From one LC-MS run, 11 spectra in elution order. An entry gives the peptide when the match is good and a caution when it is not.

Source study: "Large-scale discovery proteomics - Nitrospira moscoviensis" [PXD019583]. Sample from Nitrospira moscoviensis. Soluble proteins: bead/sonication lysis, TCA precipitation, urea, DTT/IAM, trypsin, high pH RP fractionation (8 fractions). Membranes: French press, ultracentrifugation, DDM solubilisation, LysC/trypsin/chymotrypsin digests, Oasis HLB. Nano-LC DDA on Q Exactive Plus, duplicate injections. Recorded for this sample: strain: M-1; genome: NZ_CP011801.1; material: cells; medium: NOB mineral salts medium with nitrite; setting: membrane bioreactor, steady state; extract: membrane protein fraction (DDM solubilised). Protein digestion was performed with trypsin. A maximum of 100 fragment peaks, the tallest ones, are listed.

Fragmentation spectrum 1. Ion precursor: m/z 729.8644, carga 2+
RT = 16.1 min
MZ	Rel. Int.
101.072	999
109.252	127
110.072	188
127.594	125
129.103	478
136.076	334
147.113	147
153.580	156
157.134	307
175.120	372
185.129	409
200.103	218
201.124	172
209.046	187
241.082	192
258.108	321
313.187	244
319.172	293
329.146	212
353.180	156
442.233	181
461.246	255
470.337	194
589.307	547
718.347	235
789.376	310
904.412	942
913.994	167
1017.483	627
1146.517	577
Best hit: LAQELS(fo)AEQAAGSR (90%)
Marked peaks: y1 = 175.12; y3 = 319.17; y5 = 461.25; y6 = 589.31; y7 = 718.35; y8 = 789.38; y9 = 904.41; y10 = 1017.48; y11 = 1146.52; b2 = 185.13; b3 = 313.19; b4 = 442.23; a2 = 157.13; internal AQ = 200.10; internal QE = 258.11; internal AQE = 329.15; immonium Q = 101.07

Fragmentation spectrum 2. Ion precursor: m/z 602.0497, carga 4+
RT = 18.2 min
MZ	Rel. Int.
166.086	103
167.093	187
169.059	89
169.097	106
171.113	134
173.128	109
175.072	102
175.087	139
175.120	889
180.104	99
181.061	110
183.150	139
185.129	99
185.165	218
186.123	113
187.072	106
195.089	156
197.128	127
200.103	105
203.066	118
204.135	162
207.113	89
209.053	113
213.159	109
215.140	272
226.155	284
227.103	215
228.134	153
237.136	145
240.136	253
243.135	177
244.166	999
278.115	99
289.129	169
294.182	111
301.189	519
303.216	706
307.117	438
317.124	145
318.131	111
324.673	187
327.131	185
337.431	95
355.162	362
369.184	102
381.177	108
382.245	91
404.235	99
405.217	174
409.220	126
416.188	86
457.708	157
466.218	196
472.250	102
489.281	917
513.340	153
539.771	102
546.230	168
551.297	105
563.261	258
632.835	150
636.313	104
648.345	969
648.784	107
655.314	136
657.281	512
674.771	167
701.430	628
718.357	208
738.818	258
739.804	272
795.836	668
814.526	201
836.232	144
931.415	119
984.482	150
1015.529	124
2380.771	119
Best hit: IEGHC(cam)DERGTSAYNLVLGEKR with an M+1 precursor (90%)
Marked peaks: y1 = 175.12; y2 = 303.22; y4 = 489.28; y6 = 701.43; y7 = 814.53; y17++ = 984.48; b2 = 243.14; b12++ = 657.28; b13++ = 738.82; b14++ = 795.84; y4-NH3 = 472.25; a2 = 215.14

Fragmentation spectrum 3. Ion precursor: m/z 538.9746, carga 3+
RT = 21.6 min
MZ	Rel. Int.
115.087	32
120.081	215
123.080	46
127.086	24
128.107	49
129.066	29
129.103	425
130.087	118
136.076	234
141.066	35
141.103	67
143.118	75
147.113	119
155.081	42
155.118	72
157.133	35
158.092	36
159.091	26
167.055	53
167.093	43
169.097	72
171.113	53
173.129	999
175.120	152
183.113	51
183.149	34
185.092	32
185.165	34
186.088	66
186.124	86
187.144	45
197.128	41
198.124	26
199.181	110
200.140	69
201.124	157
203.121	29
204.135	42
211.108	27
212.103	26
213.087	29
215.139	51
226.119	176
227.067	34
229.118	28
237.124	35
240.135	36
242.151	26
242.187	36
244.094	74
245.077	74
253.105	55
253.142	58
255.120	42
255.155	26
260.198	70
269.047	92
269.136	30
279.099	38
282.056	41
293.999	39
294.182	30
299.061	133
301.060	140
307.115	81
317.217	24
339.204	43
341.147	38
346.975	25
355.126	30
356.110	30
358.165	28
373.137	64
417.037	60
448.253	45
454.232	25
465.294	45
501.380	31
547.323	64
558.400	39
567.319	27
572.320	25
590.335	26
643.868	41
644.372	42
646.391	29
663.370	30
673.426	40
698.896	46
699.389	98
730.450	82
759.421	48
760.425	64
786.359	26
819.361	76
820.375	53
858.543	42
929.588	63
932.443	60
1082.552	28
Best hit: SLQDEIAKGDIK(cam)LK (55%); alternatively SLQDEIAKGD(cam)IKLK (10%); alternatively SLQDEIAK(cam)GDIKLK (5%)
Localization is not certain.
Marked peaks, assuming the first: y1 = 147.11; y2 = 260.20; y4 = 558.40; y5 = 673.43; y6 = 730.45; y7 = 858.54; y8 = 929.59; y8++ = 465.29; y11++ = 643.87; b2 = 201.12; y1-H2O = 129.10; y1-NH3 = 130.09; y2-H2O = 242.19; y12-H2O++ = 698.90; y12-NH3++ = 699.39; b2-H2O = 183.11; a2 = 173.13; internal QDE-H2O = 355.13; internal DEI = 358.17; internal QDE = 373.14; y11++ isotope = 644.37

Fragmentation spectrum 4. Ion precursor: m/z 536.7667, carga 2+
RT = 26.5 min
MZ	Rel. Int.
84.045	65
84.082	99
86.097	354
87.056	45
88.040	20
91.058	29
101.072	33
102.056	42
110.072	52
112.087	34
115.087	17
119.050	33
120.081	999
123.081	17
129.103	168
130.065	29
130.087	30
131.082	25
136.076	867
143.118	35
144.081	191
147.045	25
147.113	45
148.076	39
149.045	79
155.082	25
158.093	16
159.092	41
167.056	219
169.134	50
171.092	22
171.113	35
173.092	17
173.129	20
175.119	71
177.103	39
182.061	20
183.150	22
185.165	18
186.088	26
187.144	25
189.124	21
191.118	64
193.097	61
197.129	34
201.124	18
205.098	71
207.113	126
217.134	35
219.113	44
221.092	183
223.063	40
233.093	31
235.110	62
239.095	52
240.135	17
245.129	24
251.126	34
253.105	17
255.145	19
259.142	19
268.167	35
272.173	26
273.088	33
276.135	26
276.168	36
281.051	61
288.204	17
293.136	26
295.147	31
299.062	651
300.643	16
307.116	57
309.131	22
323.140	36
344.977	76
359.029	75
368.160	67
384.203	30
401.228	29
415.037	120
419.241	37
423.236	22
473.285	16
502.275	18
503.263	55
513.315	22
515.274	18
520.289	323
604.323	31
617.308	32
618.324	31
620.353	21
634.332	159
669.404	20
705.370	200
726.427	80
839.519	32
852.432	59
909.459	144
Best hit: YGFANPFRT (99%)
Marked peaks: y2 = 276.17; y3 = 423.24; y4 = 520.29; y5 = 634.33; y6 = 705.37; y7 = 852.43; y8 = 909.46; b2 = 221.09; b3 = 368.16; y1-H2O = 102.06; y2-NH3 = 259.14; y4-H2O = 502.28; y4-NH3 = 503.26; y5-NH3 = 617.31; a2 = 193.10; internal AN-CO = 158.09; internal GF-CO = 177.10; internal AN = 186.09; internal FA-CO = 191.12; internal GF = 205.10; internal PF-CO = 217.13; internal FA = 219.11; internal PF = 245.13; internal GFA = 276.14; internal PFR = 401.23; internal NPFR = 515.27; immonium N = 87.06; immonium R-NH3 = 112.09; immonium F = 120.08; immonium Y = 136.08

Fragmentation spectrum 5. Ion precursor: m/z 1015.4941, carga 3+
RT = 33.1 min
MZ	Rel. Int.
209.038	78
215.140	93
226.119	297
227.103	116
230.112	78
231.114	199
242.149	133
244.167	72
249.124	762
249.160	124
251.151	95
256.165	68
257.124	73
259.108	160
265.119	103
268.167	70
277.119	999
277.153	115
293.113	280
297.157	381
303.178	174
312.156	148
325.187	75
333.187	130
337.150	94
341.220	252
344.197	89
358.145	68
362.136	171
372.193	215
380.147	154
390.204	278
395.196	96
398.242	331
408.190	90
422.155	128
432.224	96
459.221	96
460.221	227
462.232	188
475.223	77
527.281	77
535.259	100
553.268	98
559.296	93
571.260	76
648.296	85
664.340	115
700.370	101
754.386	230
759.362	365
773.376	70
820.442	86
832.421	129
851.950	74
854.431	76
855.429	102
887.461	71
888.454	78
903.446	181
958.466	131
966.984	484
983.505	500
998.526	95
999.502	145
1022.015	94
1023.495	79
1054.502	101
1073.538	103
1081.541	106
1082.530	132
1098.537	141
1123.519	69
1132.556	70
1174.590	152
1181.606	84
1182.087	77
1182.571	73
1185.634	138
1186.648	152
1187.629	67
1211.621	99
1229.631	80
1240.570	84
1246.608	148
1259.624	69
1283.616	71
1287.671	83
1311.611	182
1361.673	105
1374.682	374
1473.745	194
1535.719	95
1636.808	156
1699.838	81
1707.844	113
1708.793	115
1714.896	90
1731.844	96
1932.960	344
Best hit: EFIYESLTQ(deam)PQAYVYLDYRHEGPPK (55%); alternatively EFIYESLTQPQAYVYLDYRHEGPPK with an M+1 precursor (5%)
Either deamidation, or the instrument picked a heavier isotope.
Marked peaks, assuming the first: y2 = 244.17; y3 = 341.22; y4 = 398.24; y5 = 527.28; y6 = 664.34; y7 = 820.44; y8 = 983.51; y9 = 1098.54; y10 = 1211.62; y11 = 1374.68; y12 = 1473.75; y13 = 1636.81; y14 = 1707.84; y14++ = 854.43; y16 = 1932.96; y16++ = 966.98; y20++ = 1182.09; y21++ = 1246.61; b2 = 277.12; b3 = 390.20; b4 = 553.27; y16-NH3++ = 958.47; b2-H2O = 259.11; b3-H2O = 372.19; b4-H2O = 535.26; b19-NH3++ = 1182.57; a2 = 249.12; internal LT = 215.14; internal PQ = 226.12; internal Q(deam)P = 227.10; internal IY-CO = 249.16; internal YE-CO = 265.12; internal IY = 277.15; internal YE = 293.11; internal PQA = 297.16; internal YES-H2O = 362.14; internal YES = 380.15; internal PQAY = 460.22; internal QAYV = 462.23

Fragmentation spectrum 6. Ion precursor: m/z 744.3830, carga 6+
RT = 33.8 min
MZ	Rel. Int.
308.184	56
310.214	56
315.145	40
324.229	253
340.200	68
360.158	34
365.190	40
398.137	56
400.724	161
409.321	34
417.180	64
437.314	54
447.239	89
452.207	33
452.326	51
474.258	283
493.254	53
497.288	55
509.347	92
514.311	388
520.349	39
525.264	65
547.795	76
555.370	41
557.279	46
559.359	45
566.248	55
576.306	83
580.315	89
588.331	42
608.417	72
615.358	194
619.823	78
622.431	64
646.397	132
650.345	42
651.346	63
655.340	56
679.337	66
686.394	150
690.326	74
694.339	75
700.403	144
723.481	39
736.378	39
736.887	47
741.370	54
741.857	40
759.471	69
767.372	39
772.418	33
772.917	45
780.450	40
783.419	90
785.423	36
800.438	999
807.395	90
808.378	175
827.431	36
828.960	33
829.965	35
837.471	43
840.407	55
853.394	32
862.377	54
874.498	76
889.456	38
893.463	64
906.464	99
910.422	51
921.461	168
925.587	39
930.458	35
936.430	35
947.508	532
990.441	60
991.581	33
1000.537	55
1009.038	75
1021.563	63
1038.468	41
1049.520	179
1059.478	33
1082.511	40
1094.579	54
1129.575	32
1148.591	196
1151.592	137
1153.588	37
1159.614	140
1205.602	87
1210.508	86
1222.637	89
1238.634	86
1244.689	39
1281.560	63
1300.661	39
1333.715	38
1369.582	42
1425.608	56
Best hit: LEWQHNIQVGKPLLLTAGYQFREEQGDASGFFGGATPNKR with an M+1 precursor (85%); alternatively LEWQHNIQVGKPLLLTAGYQFREEQ(deam)GDASGFFGGATPNKR (10%); alternatively LEWQHNIQVGKPLLLTAGYQ(deam)FREEQGDASGFFGGATPNKR (5%)
Either deamidation, or the instrument picked a heavier isotope.
Marked peaks, assuming the first: y4 = 514.31; y5 = 615.36; y5++ = 308.18; y6 = 686.39; y8 = 800.44; y8++ = 400.72; y9 = 947.51; y9++ = 474.26; y10 = 1094.58; y10++ = 547.80; y11 = 1151.59; y11++ = 576.31; y12 = 1238.63; y12++ = 619.82; y13++ = 655.34; y15++ = 741.37; y23+++ = 840.41; b4 = 557.28; b5 = 694.34; b6 = 808.38; b7 = 921.46; b8 = 1049.52; b8++ = 525.26; b9 = 1148.59; b10 = 1205.60; b11 = 1333.72; b13++ = 772.42; b14++ = 828.96; y4-NH3 = 497.29; y8-NH3 = 783.42; a7 = 893.46; internal WQ = 315.15; internal PLL = 324.23; internal PNK = 340.20; internal PLLL = 437.31; internal WQH = 452.21; internal KPLL = 452.33; internal QHNI = 493.25; internal WQHN = 566.25; b13++ isotope = 772.92

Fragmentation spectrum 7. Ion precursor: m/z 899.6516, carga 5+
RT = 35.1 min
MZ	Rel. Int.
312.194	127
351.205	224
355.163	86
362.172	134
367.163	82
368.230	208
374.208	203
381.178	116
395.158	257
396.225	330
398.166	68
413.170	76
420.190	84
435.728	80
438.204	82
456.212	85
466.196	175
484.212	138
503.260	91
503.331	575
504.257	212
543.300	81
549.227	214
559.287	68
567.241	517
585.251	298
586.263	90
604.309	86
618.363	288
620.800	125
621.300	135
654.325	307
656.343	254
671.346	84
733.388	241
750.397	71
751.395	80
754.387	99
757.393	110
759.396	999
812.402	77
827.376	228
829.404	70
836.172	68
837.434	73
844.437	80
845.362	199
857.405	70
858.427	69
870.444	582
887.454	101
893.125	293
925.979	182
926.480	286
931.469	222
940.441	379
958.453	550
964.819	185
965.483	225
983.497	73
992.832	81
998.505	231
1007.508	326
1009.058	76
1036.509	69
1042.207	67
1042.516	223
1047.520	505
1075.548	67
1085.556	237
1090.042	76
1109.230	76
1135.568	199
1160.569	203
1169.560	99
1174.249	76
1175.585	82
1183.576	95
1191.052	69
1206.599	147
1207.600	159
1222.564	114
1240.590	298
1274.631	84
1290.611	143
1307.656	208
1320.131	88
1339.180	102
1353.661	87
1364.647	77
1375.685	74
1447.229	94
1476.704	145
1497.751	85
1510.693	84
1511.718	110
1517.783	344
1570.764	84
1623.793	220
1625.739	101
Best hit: EGPEATPYLPNAIFTTNPFVR(cit)PDDYGIPITAQHHDDKTVR (45%); alternatively EGPEATPYLPNAIFTTNPFVRPDDYGIPITAQHHDDKTVR with an M+1 precursor (25%); alternatively EGPEATPYLPNAIFTTN(deam)PFVRPDDYGIPITAQHHDDKTVR (25%)
Marked peaks, assuming the first: y4 = 503.33; y5 = 618.36; y6 = 733.39; y7 = 870.44; y7++ = 435.73; y8 = 1007.51; y8++ = 504.26; y9 = 1135.57; y10 = 1206.60; y11 = 1307.66; y11++ = 654.33; y13 = 1517.78; y13++ = 759.40; y15++ = 844.44; y16++ = 925.98; y17++ = 983.50; y24+++ = 931.47; y25++ = 1447.23; y26++ = 1497.75; y28+++ = 1085.56; y29+++ = 1109.23; b4 = 413.17; b5 = 484.21; b6 = 585.25; b8 = 845.36; b9 = 958.45; b11 = 1169.56; b12 = 1240.59; b13 = 1353.66; b22++ = 1207.60; y9-H2O++ = 559.29; y11-NH3 = 1290.61; y13-H2O++ = 750.40; b4-H2O = 395.16; b5-H2O = 466.20; b6-H2O = 567.24; b9-H2O = 940.44; b12-H2O = 1222.56; a5 = 456.21; internal PIT = 312.19; internal GPEA = 355.16; internal TPY = 362.17; internal PYL = 374.21; internal LPNA = 396.23; internal PYLPNA = 656.34; y16++ isotope = 926.48

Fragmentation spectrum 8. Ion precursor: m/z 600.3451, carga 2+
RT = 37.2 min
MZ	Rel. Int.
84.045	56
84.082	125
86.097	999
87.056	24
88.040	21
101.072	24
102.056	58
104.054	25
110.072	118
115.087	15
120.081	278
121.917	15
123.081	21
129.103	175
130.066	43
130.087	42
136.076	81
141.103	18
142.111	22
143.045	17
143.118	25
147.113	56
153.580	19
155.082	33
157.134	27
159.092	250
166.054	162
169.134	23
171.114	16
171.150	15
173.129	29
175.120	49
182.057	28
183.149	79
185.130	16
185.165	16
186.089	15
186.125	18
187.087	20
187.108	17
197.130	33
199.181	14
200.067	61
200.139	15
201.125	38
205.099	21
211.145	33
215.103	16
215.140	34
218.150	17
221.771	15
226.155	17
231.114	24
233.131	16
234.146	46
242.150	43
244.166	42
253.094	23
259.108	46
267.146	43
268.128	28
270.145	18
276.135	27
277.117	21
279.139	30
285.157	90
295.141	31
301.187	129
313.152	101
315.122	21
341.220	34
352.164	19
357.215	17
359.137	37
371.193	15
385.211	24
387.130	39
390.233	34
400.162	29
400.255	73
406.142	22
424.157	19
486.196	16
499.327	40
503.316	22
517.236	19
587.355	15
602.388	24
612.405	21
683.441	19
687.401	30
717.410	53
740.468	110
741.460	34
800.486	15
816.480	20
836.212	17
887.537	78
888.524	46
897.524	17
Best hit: (fo)-NGLFGAIVVGPK (85%)
Marked peaks: y1 = 147.11; y2 = 244.17; y3 = 301.19; y4 = 400.26; y5 = 499.33; y6 = 612.41; y7 = 683.44; y8 = 740.47; y9 = 887.54; b1 = 143.05; b2 = 200.07; b3 = 313.15; b5 = 517.24; y1-H2O = 129.10; y1-NH3 = 130.09; y2-H2O = 226.16; b2-H2O = 182.06; b3-H2O = 295.14; a3 = 285.16; internal GL-CO = 143.12; internal GP = 155.08; internal AI-CO = 157.13; internal GL = 171.11; internal AI = 185.13; internal FG = 205.10; internal GAI = 242.15; internal FGA = 276.14; internal GAIV = 341.22; immonium K-NH3 = 84.08; immonium L/I = 86.10; immonium N = 87.06; immonium F = 120.08

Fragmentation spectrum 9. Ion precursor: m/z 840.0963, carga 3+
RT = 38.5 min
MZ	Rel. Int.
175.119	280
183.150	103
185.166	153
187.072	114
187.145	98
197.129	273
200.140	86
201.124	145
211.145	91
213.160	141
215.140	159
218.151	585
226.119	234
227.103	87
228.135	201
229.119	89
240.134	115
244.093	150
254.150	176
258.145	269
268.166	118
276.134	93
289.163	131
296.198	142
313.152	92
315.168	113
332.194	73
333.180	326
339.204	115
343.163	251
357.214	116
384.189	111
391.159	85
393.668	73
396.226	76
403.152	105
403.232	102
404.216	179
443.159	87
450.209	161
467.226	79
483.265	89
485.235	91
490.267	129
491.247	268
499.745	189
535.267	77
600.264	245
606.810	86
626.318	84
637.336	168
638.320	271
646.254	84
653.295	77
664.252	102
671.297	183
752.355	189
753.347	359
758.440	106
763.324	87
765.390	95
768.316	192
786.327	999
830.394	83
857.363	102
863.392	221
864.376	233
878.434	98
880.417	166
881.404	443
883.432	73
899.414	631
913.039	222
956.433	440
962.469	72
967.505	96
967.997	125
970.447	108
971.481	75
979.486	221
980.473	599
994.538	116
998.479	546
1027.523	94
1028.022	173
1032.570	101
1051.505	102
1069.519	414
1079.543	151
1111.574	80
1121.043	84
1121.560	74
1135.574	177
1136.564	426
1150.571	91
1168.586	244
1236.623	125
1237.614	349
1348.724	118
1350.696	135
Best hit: VAPAGSATDADIVITGVVQDFSAN(deam)AK (95%)
Marked peaks: y2 = 218.15; y3 = 333.18; y4 = 404.22; y5 = 491.25; y6 = 638.32; y7 = 753.35; y8 = 881.40; y9 = 980.47; y10 = 1079.54; y11 = 1136.56; y12 = 1237.61; y13 = 1350.70; b3 = 268.17; b4 = 339.20; b5 = 396.23; b6 = 483.27; b11 = 956.43; b12 = 1069.52; b13 = 1168.59; y2-H2O = 200.14; y2-NH3 = 201.12; y3-H2O = 315.17; y8-H2O = 863.39; y8-NH3 = 864.38; y9-H2O = 962.47; b8-H2O = 637.34; b9-H2O = 752.36; b12-H2O = 1051.51; b13-H2O = 1150.57; internal PAG = 226.12; internal APA = 240.13; internal TGV = 258.15; internal PAGS = 313.15; internal VQD = 343.16; internal TGVV = 357.21; internal PAGSA = 384.19; internal PAGSAT = 485.24

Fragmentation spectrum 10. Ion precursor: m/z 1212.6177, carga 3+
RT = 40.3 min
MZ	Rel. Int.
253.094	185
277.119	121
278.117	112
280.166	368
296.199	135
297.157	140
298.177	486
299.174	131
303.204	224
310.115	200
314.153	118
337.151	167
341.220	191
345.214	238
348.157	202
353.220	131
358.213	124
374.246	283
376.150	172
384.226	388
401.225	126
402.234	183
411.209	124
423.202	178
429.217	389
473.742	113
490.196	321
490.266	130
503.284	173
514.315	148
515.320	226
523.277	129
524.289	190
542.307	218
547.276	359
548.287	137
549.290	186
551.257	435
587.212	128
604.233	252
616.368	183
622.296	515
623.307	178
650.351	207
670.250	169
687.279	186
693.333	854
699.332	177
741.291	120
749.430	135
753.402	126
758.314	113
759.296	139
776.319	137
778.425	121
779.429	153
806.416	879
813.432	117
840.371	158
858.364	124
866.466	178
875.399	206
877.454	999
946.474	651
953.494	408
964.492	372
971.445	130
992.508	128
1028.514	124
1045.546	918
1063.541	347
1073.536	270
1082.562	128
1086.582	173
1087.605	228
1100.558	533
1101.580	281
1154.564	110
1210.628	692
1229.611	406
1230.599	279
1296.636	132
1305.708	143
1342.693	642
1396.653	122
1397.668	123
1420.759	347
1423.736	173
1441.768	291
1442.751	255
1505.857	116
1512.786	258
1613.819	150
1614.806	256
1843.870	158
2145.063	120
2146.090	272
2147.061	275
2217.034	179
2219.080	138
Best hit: LNLPSLMLYGGSIMPGTFQGHDVTIQDVFEAVGK with an M+1 precursor (80%); alternatively LNLPSLMLYGGSIMPGTFQ(deam)GHDVTIQDVFEAVGK (5%); alternatively LN(deam)LPSLMLYGGSIMPGTFQGHDVTIQDVFEAVGK (5%)
Either deamidation, or the instrument picked a heavier isotope.
Marked peaks, assuming the first: y3 = 303.20; y4 = 374.25; y5 = 503.28; y6 = 650.35; y7 = 749.43; y9 = 992.51; y12 = 1305.71; y13 = 1420.76; y15 = 1614.81; y20 = 2145.06; b3 = 341.22; b12-NH3 = 1229.61; b13-NH3 = 1342.69

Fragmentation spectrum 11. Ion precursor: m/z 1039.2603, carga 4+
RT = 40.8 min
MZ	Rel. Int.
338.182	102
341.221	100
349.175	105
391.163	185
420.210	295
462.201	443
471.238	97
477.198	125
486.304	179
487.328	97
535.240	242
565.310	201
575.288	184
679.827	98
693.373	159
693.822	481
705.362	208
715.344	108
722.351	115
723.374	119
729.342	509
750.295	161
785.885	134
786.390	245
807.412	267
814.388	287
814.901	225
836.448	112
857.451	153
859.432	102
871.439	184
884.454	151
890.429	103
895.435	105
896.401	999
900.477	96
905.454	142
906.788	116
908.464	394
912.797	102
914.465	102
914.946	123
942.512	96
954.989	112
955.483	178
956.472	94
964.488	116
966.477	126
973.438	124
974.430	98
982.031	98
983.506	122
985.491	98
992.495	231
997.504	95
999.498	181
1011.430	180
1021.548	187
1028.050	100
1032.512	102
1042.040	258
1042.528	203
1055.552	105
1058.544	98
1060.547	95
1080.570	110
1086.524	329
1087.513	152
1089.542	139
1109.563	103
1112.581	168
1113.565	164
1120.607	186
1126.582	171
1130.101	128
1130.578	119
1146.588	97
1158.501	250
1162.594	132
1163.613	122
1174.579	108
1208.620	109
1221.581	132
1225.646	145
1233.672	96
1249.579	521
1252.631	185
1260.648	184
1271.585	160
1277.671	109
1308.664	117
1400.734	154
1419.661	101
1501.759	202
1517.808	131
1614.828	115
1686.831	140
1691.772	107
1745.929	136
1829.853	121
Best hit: RDAQWMGQLYHALGLSVGVIQHDASFLFDPTYDASDK with an M+2 precursor (98%)
Marked peaks: y3 = 349.18; y4 = 420.21; y5 = 535.24; y8 = 896.40; y9 = 1011.43; y10 = 1158.50; y11 = 1271.59; y15 = 1691.77; y29+++ = 1060.55; b4 = 471.24; b8 = 973.44; b9 = 1086.52; b10 = 1249.58; b11++ = 693.82; b12++ = 729.34; b13++ = 785.89; b14++ = 814.39; b16++ = 914.47; b18++ = 992.50; b19++ = 1042.04; b21++ = 1162.59; b23+++ = 859.43; b16-H2O++ = 905.45; b17-H2O++ = 954.99; b17-NH3++ = 955.48; b18-H2O++ = 983.51; a10 = 1221.58; internal VIQ = 341.22; internal DPTY = 477.20; b13++ isotope = 786.39